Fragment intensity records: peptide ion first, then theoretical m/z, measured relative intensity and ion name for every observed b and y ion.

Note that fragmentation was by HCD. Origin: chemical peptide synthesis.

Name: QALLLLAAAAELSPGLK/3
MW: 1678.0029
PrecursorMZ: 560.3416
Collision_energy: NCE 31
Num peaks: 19
147.113 45 y1
200.103 33 b2
260.197 36 y2
313.187 92 b3
317.218 48 y3
414.271 807 y4
426.271 124 b4
501.303 671 y5
539.355 257 b5
614.387 684 y6
652.439 407 b6
723.476 497 b7
743.430 869 y7
794.513 224 b8
814.467 999 y8
865.551 71 b9
885.504 507 y9
956.541 191 y10
1027.578 125 y11

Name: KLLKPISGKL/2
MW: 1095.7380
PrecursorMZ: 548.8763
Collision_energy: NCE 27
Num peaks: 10
132.102 350 y1
242.186 294 b2
355.270 452 b3
483.329 828 b9++
484.829 461 y9++
614.387 960 y6
742.482 352 y7
837.556 491 b8
855.566 999 y8
968.650 480 y9

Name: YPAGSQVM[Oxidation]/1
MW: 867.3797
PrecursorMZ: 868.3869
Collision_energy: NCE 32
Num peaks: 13
166.053 522 y1
261.123 648 b2
265.122 921 y2
332.160 365 b3
389.182 424 b4
393.180 150 y3
476.214 362 b5
480.212 109 y4
537.234 118 y5
604.273 999 b6
608.271 68 y6
703.341 617 b7
705.324 608 y7

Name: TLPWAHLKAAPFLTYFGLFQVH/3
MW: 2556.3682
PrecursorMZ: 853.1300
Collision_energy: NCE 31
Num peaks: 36
156.077 705 y1
215.139 470 b2
255.145 351 y2
312.192 36 b3
322.182 23 y5++
383.204 166 y3
424.227 19 y7++
505.758 29 y8++
530.272 401 y4
545.314 180 b10++
569.308 34 b5
643.356 152 y5
667.374 405 b12++
700.378 881 y6
706.367 86 b6
723.916 63 b13++
734.885 137 y12++
774.440 62 b14++
819.451 124 b7
847.446 999 y7
855.972 62 b15++
929.506 32 b16++
947.546 66 b8
958.017 68 b17++
995.041 79 y17++
1010.509 435 y8
1018.583 82 b9
1030.559 83 y18++
1089.620 263 b10
1111.557 530 y9
1172.125 249 y20++
1224.641 122 y10
1333.742 150 b12
1446.826 36 b13
1468.762 115 y12
1610.837 26 y14

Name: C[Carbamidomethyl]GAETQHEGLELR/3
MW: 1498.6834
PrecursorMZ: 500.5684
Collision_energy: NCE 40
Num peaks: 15
175.119 999 y1
218.059 239 b2
288.203 858 y2
289.096 259 b3
417.246 67 y3
427.230 354 y7++
530.330 67 y4
541.783 83 y9++
587.351 878 y5
606.304 59 y10++
641.823 53 y11++
670.334 57 y12++
716.394 829 y6
853.453 691 y7
981.511 66 y8

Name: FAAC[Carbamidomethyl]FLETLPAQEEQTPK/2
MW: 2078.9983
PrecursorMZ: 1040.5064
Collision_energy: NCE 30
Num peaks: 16
147.113 75 y1
219.113 104 b2
244.166 999 y2
290.150 126 b3
345.213 76 y3
450.181 97 b4
597.249 59 b5
602.314 115 y5
859.416 75 y7
930.453 77 y8
940.423 85 b8
1027.505 989 y9
1140.589 236 y10
1241.637 197 y11
1370.680 214 y12
1483.764 170 y13

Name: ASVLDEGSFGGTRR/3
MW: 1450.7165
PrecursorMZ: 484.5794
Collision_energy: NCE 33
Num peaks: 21
159.076 76 b2
175.119 64 y1
258.145 35 b3
273.659 7 y5++
347.193 19 y6++
371.229 7 b4
390.709 21 y7++
419.220 227 y8++
483.741 642 y9++
489.289 4 y4
541.255 735 y10++
546.311 19 y5
597.797 999 y11++
647.331 334 y12++
690.847 158 y13++
693.379 10 y6
780.411 4 y7
837.433 11 y8
966.475 3 y9
1020.463 12 b11
1081.502 4 y10

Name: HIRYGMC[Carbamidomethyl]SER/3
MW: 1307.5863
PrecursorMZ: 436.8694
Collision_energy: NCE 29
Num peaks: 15
175.119 200 y1
204.129 27 b3++
276.116 16 y4++
314.172 21 b5++
379.692 32 b6++
391.194 102 y3
459.707 25 b7++
503.223 21 b8++
529.729 355 y8++
551.224 184 y4
586.271 999 y9++
627.336 28 b5
739.286 29 y6
758.377 26 b6
902.349 69 y7

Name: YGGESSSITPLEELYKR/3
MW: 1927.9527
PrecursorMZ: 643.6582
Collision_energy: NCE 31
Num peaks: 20
175.119 271 y1
221.092 591 b2
278.114 296 b3
407.156 191 b4
466.277 118 y3
524.295 848 y8++
574.819 433 y9++
579.361 56 y4
631.361 132 y10++
674.877 199 y11++
708.404 138 y5
718.393 175 y12++
761.909 513 y13++
826.430 147 y14++
837.446 278 y6
854.941 233 y15++
883.452 713 y16++
950.531 106 y7
1047.583 999 y8
1148.631 377 y9

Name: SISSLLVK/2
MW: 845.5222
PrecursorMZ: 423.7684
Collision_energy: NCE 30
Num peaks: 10
147.113 84 y1
201.123 209 b2
246.181 171 y2
288.155 238 b3
359.265 80 y3
380.252 3 y7++
472.349 21 y4
559.381 67 y5
646.413 999 y6
759.497 9 y7

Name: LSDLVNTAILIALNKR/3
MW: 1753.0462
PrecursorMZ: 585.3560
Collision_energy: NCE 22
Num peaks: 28
175.119 6 y1
201.123 333 b2
316.150 173 b3
357.735 5 y6++
414.277 5 y7++
417.257 7 y3
429.234 83 b4
470.819 6 y8++
506.337 15 y9++
528.303 47 b5
530.341 11 y4
556.861 31 y10++
601.378 22 y5
613.883 368 y11++
642.346 5 b6
663.417 584 y12++
714.462 18 y6
719.959 224 y13++
777.472 999 y14++
814.430 5 b8
820.988 637 y15++
827.546 21 y7
927.515 4 b9
940.630 13 y8
1011.667 5 y9
1040.599 4 b10
1112.715 3 y10
1226.758 5 y11

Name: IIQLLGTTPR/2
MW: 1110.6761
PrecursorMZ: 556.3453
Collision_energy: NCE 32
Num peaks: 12
175.119 97 y1
227.175 304 b2
272.172 113 y2
322.690 37 y6++
355.234 610 b3
373.219 45 y3
468.318 159 b4
474.267 109 y4
531.289 999 y5
644.373 671 y6
757.457 588 y7
885.515 771 y8